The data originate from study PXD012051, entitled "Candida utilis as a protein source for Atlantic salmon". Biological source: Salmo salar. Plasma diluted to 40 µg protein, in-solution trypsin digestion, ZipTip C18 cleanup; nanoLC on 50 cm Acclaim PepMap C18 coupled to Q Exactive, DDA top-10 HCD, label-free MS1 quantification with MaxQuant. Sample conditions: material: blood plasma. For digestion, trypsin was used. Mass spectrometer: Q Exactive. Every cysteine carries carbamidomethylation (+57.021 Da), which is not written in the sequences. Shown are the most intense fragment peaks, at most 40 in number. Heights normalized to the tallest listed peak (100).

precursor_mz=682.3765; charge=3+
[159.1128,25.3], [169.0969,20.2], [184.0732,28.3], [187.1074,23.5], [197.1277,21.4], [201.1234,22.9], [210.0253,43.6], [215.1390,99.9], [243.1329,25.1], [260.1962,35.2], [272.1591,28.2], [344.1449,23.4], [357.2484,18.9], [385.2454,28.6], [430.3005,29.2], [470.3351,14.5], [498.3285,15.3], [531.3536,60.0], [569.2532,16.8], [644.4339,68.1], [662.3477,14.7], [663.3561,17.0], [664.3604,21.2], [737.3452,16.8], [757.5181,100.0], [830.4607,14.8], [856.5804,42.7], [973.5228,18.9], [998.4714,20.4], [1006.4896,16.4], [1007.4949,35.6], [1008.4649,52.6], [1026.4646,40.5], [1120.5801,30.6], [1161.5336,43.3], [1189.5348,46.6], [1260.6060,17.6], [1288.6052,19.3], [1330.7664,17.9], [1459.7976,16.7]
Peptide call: VSAQTVETTSYVLLTGLIK, carrying a sodium ion in place of a proton (+21.982 Da) at an undetermined site
Certainty: probable, 90%
Taxon: Salmo salar
Marked peaks:
757.5181 → y7
215.1390 → int. LT
644.4339 → y6
531.3536 → y5
1008.4649 → b10-H2O
1189.5348 → b11
1161.5336 → a11
856.5804 → y8
1026.4646 → b10
260.1962 → y2
430.3005 → y4
385.2454 → int. LLTG
272.1591 → int. LTG
159.1128 → a2
187.1074 → b2
201.1234 → int. TV
197.1277 → int. LT-H2O
998.4714 → a10
169.0969 → b2-H2O
1288.6052 → b12
973.5228 → y18++
1260.6060 → a12
737.3452 → b7
1459.7976 → y13
830.4607 → y15++